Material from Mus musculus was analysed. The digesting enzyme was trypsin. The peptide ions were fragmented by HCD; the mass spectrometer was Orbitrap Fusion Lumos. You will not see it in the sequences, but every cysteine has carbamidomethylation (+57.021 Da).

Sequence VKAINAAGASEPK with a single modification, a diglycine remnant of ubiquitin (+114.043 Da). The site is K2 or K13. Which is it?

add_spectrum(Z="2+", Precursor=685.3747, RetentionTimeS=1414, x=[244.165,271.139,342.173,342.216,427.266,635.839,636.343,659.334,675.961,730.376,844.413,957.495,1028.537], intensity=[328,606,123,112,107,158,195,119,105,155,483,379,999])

Compatible with y2 at 244.165, y10 at 957.495 and y11 at 1028.537: K2. Not compatible: K13. Modification site K2, peptide VK[+114.0429]AINAAGASEPK.

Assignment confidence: 99%
Peak identities: y2 (244.165), y7 (659.334), y8 (730.376), y9 (844.413), y10 (957.495), y11 (1028.537), y12++ (635.839), b2 (342.216), AAGA internal (271.139), K[+114.0429]AI internal (427.266), y12++ isotope (636.343)